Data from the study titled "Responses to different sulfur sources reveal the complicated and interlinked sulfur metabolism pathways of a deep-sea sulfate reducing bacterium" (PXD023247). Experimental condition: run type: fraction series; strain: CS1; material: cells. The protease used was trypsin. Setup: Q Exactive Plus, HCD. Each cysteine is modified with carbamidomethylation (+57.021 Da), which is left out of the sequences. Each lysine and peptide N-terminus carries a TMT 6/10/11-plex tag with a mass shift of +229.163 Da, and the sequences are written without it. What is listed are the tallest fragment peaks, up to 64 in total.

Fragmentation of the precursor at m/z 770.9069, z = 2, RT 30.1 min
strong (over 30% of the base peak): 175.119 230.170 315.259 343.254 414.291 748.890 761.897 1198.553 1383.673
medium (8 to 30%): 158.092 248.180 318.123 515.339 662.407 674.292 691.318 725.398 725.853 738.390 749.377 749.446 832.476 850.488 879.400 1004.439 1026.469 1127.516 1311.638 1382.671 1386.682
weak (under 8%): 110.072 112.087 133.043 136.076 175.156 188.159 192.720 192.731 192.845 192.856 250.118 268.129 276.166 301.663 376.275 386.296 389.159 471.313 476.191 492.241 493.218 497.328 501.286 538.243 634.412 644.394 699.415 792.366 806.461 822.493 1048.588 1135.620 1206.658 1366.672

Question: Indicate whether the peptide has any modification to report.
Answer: Negative.

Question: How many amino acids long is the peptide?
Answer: Length: 12 residues.

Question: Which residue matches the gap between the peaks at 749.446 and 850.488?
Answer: The interval measures 101.042 and matches threonine (T), residue mass 101.048.

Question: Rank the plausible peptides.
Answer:
- IATFSTPTSACR | 99%

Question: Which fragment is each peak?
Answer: y1 175.12 | y4 493.22 | y6 691.32 | y7 792.37 | y8 879.40 | y9 1026.47 | y10 1127.52 | y11 1198.55 | b1 343.25 | b2 414.29 | b3 515.34 | b4 662.41 | b5 749.45 | b6 850.49 | b8 1048.59 | b9 1135.62 | b10 1206.66 | y1-NH3 158.09 | y2-NH3 318.12 | y3-NH3 389.16 | y4-NH3 476.19 | y6-NH3 674.29 | b3-H2O 497.33 | b4-H2O 644.39 | b6-H2O 832.48 | a1 315.26 | a2 386.30 | a4 634.41 | a6 822.49 | prec-H2O(2+) 761.90 | imm(R-NH3) 112.09 | imm(C(cam)) 133.04 | cleaved tag 230.17